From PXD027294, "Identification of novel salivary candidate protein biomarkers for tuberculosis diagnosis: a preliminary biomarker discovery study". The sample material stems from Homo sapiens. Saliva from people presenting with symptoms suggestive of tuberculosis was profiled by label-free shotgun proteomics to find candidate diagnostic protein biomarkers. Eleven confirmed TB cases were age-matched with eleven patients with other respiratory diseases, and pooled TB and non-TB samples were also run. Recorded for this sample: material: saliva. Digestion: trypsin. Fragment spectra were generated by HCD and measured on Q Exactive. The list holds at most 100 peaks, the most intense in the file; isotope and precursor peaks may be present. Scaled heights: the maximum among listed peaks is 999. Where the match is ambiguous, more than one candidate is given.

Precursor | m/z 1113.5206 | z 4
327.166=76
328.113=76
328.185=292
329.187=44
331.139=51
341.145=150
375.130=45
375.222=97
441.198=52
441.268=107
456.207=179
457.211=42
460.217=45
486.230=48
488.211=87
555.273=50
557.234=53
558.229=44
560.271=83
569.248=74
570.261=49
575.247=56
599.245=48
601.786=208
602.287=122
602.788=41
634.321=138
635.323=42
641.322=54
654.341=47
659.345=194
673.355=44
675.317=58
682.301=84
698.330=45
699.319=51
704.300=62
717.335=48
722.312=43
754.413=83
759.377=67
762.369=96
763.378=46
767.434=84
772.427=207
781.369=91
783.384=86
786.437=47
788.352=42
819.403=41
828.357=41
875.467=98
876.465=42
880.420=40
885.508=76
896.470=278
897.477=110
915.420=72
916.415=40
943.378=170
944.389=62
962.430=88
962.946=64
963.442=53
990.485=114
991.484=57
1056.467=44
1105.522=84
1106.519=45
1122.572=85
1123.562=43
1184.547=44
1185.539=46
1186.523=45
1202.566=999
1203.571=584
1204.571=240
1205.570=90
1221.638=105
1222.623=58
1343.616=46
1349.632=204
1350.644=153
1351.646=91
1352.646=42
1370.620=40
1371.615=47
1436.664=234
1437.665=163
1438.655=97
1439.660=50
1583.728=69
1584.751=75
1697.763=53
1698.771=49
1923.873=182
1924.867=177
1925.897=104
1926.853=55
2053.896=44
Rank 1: VVELPTEEPEVGSTC(cam)LASGWGSIEPENFSFPDDLQC(cam)VDLK
Confidence in the match: 90%
Other candidates: none
Elemental formula: C195H296N46O69S2; Calculated mass: 4450.0509 Da; Mass error: +0.5 ppm; Explained intensity: 60%; Protein: Kallikrein-1 (KLK1, P06870); Organism: Homo sapiens; Order not shown by the fragments: V1-E3, P5-E10, G12-E24, P25-E26, C36-V37, D38-K40
Identified fragments: 328.11 is internal PDD | 328.19 is b3 | 329.19 is b3 M+1 | 331.14 is internal SGW | 341.15 is internal PEN | 375.13 is internal C(cam)VD | 375.22 is y3 | 441.20 is internal PDDL | 441.27 is b4 | 488.21 is internal PENF | 575.25 is internal PENFS | 601.79 is y10++ | 602.29 is y10++ M+1 | 602.79 is y10++ M+2 | 634.32 is y5 | 635.32 is y5 M+1 | 675.32 is y11++ | 722.31 is internal PENFSF | 762.37 is y6 | 763.38 is y6 M+1 | 875.47 is y7 | 876.47 is y7 M+1 | 962.43 is y16++ | 990.49 is y8 | 991.48 is y8 M+1 | 1105.52 is y9 | 1106.52 is y9 M+1 | 1123.56 is b10 | 1184.55 is y10-H2O | 1185.54 is y10-NH3 | 1202.57 is y10 | 1203.57 is y10 M+1 | 1204.57 is y10 M+2 | 1205.57 is y10 M+3 | 1222.62 is b11 | 1349.63 is y11 | 1350.64 is y11 M+1 | 1351.65 is y11 M+2 | 1352.65 is y11 M+3 | 1436.66 is y12 | 1437.67 is y12 M+1 | 1583.73 is y13 | 1697.76 is y14 | 1698.77 is y14 M+1 | 1923.87 is y16 | 1924.87 is y16 M+1